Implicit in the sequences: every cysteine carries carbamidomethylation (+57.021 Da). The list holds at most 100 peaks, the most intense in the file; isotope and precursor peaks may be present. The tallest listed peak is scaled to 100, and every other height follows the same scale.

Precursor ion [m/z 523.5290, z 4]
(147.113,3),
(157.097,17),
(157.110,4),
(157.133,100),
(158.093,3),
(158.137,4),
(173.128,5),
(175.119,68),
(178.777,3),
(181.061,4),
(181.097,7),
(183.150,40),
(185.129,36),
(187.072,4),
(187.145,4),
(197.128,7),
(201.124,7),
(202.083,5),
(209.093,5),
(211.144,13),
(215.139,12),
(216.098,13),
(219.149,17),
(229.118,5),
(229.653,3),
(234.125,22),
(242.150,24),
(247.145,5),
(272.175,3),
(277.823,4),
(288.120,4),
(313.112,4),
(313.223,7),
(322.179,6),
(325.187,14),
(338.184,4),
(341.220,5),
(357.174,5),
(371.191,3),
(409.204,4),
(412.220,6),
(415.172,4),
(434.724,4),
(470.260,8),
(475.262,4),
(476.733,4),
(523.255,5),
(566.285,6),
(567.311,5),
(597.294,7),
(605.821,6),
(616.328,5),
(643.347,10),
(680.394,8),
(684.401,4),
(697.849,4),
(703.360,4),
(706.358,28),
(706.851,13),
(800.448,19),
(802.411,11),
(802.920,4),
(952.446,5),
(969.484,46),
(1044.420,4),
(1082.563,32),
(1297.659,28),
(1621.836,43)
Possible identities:
* ALGVEPINSQITGEVHRDR (confident, 99%)
Modifications: none
Elemental formula: C88H147N29O30
Error: +0.0 ppm
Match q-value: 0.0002
Source protein: D-lactate dehydratase (BJF96_g186, A0A2J8DST8)
Protein positions: 246-264
Species: Verticillium dahliae
Explained peaks: 157.097 (internal GV), 157.133 (a2), 158.093 (y1-NH3), 158.137 (a2 M+1), 175.119 (y1), 183.150 (internal PI-CO), 185.129 (b2), 187.072 (internal GE), 187.145 (internal IT-CO), 197.128 (internal IT-H2O), 201.124 (internal VE-CO), 202.083 (internal NS), 211.144 (internal PI), 215.139 (internal IT), 216.098 (internal SQ), 229.118 (internal VE), 242.150 (b3), 288.120 (internal TGE), 313.223 (a4), 325.187 (internal PIN), 341.220 (b4), 412.220 (internal PINS), 434.724 (y7^2+), 470.260 (b5), 476.733 (y8-NH3^2+), 566.285 (y4-NH3), 567.311 (b6), 597.294 (y10-NH3^2+), 605.821 (y10^2+), 680.394 (b7), 697.849 (y12-NH3^2+), 706.358 (y12^2+), 802.411 (y14-H2O^2+), 802.920 (y14-H2O^2+ M+1), 952.446 (y8-NH3), 969.484 (y8), 1082.563 (y9), 1297.659 (y11), 1621.836 (y14)

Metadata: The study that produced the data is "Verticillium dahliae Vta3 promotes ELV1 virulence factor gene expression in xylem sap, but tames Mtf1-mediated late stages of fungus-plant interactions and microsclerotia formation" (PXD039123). Organism(s): Verticillium dahliae JR2. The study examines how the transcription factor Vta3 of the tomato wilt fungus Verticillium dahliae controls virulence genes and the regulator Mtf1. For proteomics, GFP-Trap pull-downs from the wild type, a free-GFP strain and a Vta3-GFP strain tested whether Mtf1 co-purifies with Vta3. Sample details: strain: JR2; material: mycelium; medium: potato dextrose medium; time: 5 days growth; extract: GFP-Trap pull-down eluate. The proteins were cleaved with trypsin. Instrument = Q Exactive HF. These are deconvoluted peaks, so an ion of higher charge, the precursor included, can appear at its 1+ m/z.